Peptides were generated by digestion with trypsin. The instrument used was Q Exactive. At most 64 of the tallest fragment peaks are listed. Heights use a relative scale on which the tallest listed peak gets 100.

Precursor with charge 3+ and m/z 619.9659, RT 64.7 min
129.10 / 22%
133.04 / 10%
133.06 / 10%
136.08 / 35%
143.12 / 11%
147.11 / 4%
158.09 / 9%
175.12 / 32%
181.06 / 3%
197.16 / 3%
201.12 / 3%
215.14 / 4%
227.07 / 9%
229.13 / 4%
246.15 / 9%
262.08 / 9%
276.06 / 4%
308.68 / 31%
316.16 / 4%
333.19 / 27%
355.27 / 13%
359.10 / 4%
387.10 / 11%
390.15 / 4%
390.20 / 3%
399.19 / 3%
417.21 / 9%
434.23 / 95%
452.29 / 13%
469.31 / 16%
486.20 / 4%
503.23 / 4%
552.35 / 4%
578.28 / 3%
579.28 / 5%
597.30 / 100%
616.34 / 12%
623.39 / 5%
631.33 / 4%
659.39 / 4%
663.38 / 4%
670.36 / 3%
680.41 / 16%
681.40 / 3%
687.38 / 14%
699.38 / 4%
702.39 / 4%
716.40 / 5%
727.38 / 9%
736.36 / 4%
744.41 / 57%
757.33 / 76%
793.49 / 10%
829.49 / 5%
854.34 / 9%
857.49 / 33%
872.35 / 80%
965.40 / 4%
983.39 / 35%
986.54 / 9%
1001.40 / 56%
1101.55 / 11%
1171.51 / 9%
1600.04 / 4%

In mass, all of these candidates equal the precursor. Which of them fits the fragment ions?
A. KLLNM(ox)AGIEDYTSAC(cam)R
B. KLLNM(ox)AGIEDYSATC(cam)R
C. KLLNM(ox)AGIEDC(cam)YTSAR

C, KLLNM(ox)AGIEDC(cam)YTSAR.

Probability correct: 99%
What each peak is: [(175.12, "y1 +R"), (246.15, "y2 +A"), (333.19, "y3 +S"), (434.23, "y4 +T"), (597.30, "y5 +Y"), (757.33, "y6 +C(cam)"), (872.35, "y7 +D"), (1001.40, "y8 +E"), (1171.51, "y10 +GI"), (355.27, "b3 +KLL"), (469.31, "b4 +N"), (616.34, "b5 +M(ox)"), (308.68, "b5++"), (687.38, "b6 +A"), (744.41, "b7 +G"), (857.49, "b8 +I"), (986.54, "b9 +E"), (1101.55, "b10 +D"), (158.09, "y1-NH3"), (229.13, "y2-NH3"), (316.16, "y3-NH3"), (417.21, "y4-NH3"), (579.28, "y5-H2O"), (854.34, "y7-H2O"), (983.39, "y8-H2O"), (452.29, "b4-NH3"), (552.35, "b5-CH4SO"), (623.39, "b6-CH4SO"), (670.36, "b6-NH3"), (680.41, "b7-CH4SO"), (727.38, "b7-NH3"), (793.49, "b8-CH4SO"), (659.39, "a6"), (829.49, "a8"), (262.08, "int. NM(ox)"), (276.06, "int. DC(cam)"), (390.15, "int. NM(ox)AG"), (133.04, "imm. C(cam)"), (136.08, "imm. Y")]